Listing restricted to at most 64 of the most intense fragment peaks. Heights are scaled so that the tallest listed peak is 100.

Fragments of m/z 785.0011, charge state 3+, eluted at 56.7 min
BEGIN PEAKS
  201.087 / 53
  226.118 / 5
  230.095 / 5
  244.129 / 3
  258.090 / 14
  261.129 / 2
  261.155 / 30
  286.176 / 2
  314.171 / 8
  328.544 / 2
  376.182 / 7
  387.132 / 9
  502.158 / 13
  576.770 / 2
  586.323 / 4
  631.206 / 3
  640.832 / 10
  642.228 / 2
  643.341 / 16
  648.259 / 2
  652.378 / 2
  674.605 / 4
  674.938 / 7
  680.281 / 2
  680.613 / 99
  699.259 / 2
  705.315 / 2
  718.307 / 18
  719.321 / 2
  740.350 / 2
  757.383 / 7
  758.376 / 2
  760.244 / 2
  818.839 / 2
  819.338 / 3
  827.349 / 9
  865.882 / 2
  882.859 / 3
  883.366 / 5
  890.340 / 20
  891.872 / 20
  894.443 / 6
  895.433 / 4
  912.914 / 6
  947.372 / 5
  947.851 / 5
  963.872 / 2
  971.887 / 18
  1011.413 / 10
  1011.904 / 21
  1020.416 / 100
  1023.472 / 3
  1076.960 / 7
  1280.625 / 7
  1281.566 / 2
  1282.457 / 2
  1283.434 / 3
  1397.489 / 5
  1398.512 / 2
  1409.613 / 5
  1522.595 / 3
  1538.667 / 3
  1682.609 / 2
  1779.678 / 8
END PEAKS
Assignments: 261.155 [y2 +NK], 376.182 [y3 +D], 586.323 [y5 +PL], 643.341 [y6 +G], 757.383 [y7 +N], 894.443 [y8 +H], 576.770 [y10++ +Q[Deamidated]E], 1281.566 [y11 +E], 1409.613 [y12 +Q], 705.315 [y12++], 1538.667 [y13 +E], 827.349 [y14++ +D], 891.872 [y15++ +E], 971.887 [y16++ +C[Carbamidomethyl]], 1020.416 [y17++ +P], 680.613 [y17+++], 1076.960 [y18++ +I], 718.307 [y18+++], 201.087 [b2 +AE], 314.171 [b3 +I], 244.129 [y2-NH3], 740.350 [y7-NH3], 818.839 [y14-NH3++], 882.859 [y15-H2O++], 883.366 [y15-NH3++], 1011.413 [y17-H2O++], 1011.904 [y17-NH3++], 286.176 [a3], 230.095 [int(PC[Carbamidomethyl]-CO)], 258.090 [int(PC[Carbamidomethyl])], 387.132 [int(PC[Carbamidomethyl]E)], 502.158 [int(PC[Carbamidomethyl]ED)], 631.206 [int(PC[Carbamidomethyl]EDE)], 819.338 [y14-NH3++ isotope]
First choice: AEIPC[Carbamidomethyl]EDEQEQ[Deamidated]EHNGPLDNK
Est. probability: 90%
Also possible: AEIPC[Carbamidomethyl]EDEQEQEHN[Deamidated]GPLDNK (prob. 5%)
Monoisotopic mass: 2351.9812 Da
Share of listed intensity explained: 80%
Bonds covered: 15 of 19
Protein: SRSF protein kinase 1 (SRPK1, Q96SB4)
Location: 451-470
Species: Homo sapiens
Observed mass: 2351.981 Da

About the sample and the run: This sample is of Homo sapiens origin. Recorded for this sample: run type: fraction series; material: cell lysate tryptic digest; method: 2D SCX-RP UHPLC-MS/MS, long gradients; fraction: SCX 50 mM salt step. Peptides were generated by digestion with trypsin. Fragmented by HCD.